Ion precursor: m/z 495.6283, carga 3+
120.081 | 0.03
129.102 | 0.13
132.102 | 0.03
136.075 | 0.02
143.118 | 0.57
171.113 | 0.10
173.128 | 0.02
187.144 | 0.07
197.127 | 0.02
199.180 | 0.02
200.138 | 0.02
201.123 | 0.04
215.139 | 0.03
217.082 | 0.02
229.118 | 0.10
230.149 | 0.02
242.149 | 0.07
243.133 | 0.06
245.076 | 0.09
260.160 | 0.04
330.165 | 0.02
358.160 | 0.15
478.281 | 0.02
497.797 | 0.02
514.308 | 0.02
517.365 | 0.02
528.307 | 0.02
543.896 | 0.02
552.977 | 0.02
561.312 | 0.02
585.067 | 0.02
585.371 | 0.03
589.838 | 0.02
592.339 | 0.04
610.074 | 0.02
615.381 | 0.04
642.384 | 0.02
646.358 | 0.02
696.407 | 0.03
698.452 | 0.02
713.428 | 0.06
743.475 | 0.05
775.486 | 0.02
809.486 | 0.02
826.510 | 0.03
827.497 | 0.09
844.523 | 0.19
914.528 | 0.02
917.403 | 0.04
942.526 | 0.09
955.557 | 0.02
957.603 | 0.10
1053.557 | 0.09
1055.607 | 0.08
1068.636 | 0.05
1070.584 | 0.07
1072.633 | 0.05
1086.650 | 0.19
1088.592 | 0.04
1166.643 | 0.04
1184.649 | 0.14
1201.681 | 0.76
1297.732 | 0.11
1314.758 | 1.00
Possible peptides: {"GLIDEITKKNIQL": "99%"}
Mods: none | Chemical formula: C66H117N17O21 | Calculated mass: 1483.8610 Da | Precursor mass error: +1.4 ppm | Explained intensity: 78% | Backbone bonds with an ion: 9 of 12 | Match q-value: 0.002 | Protein match: N-myc-interactor (NMI, Q13287) | Residues: 28-40 | Neutral mass: 1483.863 Da | Order taken from the database: G1-L2, K9-I11
Assigned peaks:
y11: 1314.76
y10: 1201.68
a2: 143.12
y9: 1086.65
y7: 844.52
internal IDE: 358.16
y10-NH3: 1184.65
y11-NH3: 1297.73
b2: 171.11
internal ID: 229.12
y8: 957.60
y7-NH3: 827.50
internal DE: 245.08
y2-H2O: 242.15
internal IT-CO: 187.14
y2-NH3: 243.13
y9-H2O: 1068.64
y6: 743.48
y2: 260.16
y10-H2O 2+: 592.34
y5: 615.38
internal ID-CO: 201.12
y1: 132.10
internal IT: 215.14
y7-H2O: 826.51
internal DE-CO: 217.08
internal TK: 230.15
internal IT-H2O: 197.13

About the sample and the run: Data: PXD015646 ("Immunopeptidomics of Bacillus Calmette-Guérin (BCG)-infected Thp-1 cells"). Enzyme field: none; sample not digested. Run on Orbitrap Fusion Lumos.